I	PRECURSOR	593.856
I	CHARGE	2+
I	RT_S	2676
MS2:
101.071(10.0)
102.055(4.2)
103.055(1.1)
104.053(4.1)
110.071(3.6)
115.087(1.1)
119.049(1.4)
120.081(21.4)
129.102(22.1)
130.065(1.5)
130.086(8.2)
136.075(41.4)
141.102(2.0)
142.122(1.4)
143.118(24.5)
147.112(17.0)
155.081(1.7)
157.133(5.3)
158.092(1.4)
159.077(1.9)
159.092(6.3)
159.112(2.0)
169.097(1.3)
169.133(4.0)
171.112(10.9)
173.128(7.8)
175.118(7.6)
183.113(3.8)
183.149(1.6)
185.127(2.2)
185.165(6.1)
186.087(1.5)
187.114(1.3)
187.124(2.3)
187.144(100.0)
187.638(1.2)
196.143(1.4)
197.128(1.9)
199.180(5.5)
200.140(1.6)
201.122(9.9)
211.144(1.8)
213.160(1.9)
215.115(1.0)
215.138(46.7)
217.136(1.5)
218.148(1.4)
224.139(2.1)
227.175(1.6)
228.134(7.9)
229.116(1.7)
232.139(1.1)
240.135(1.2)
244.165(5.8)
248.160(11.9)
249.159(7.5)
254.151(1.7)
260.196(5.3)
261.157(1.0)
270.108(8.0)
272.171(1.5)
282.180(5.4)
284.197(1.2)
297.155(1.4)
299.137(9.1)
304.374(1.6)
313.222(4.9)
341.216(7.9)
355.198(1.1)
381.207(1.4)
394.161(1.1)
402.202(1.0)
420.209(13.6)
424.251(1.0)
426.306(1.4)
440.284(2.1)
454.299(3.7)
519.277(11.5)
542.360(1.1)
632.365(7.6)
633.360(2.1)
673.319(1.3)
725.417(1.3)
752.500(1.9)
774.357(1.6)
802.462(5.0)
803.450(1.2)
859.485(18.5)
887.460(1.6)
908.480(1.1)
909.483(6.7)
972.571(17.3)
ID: TLLGGLLVGDTK, very high, 99%
PTMs: none
Molecular formula: C53H95N13O17
Monoisotopic mass: 1185.6969 Da
Explained intensity: 58%
Observed mass: 1185.697 Da
Residues whose order the peaks leave open: T1-L2, G5-L6, G9-D10
Assigned peaks:
129.102 → y1-H2O
130.086 → y1-NH3
143.118 → int LG-CO
147.112 → y1
171.112 → int LG
185.165 → int LV-CO
187.144 → a2
197.128 → b2-H2O
199.180 → int LL-CO
213.160 → int LV
215.138 → b2
227.175 → int LL
228.134 → int LGG
248.160 → y2
284.197 → int LLG
341.216 → int LLGG
402.202 → y4-H2O
420.209 → y4
424.251 → b5-H2O
519.277 → y5
632.365 → y6
802.462 → y8
859.485 → y9
972.571 → y10

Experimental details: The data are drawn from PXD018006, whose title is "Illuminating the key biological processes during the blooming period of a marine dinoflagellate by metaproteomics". The sample comes from Prorocentrum donghaiense. Sample conditions: material: cells (field phytoplankton); setting: coastal sea, dinoflagellate bloom area; extract: tryptic peptides, high-pH reversed-phase fraction. Peptides were generated by digestion with trypsin. Note that the data were acquired on Q Exactive HF with HCD fragmentation.